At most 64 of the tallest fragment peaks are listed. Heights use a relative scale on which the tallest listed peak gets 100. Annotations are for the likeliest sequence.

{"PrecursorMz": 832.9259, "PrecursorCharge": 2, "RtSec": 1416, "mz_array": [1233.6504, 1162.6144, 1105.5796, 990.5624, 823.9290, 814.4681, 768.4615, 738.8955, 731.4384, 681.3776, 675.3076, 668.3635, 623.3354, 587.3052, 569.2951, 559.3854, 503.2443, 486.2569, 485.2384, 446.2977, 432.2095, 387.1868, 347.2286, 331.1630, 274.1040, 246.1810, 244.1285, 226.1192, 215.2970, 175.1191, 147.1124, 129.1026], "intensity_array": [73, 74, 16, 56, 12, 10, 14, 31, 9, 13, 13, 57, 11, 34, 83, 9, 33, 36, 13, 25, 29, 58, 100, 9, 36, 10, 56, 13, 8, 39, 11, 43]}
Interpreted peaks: 175.1191 y1, 244.1285 int(DK), 274.1040 int(DGT), 331.1630 int(SDK), 432.2095 b4, 485.2384 b5-H2O, 503.2443 b5, 675.3076 b7, 681.3776 y14^2+, 731.4384 y7, 738.8955 y15^2+, 814.4681 y8-H2O, 823.9290 p-H2O^2+, 990.5624 y10, 1105.5796 y11, 1162.6144 y12, 1233.6504 y13
Candidate peptides:
1. TSDKAGDGTTTATVLAR	near certain, 99%
Bonds covered: 8 of 16 | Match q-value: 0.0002 | Protein: Chaperonin GroEL 1 (groEL1, Q1D3Y5) | Protein positions: 81-97 | Order taken from the database: T1-S2, G8-T10, T11-A16

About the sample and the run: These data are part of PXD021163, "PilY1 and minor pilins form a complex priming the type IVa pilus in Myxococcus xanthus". Derived from Myxococcus xanthus DK 1622. Conditions of this sample: strain: DK1622 derivative. enzyme=trypsin. Run on Q Exactive.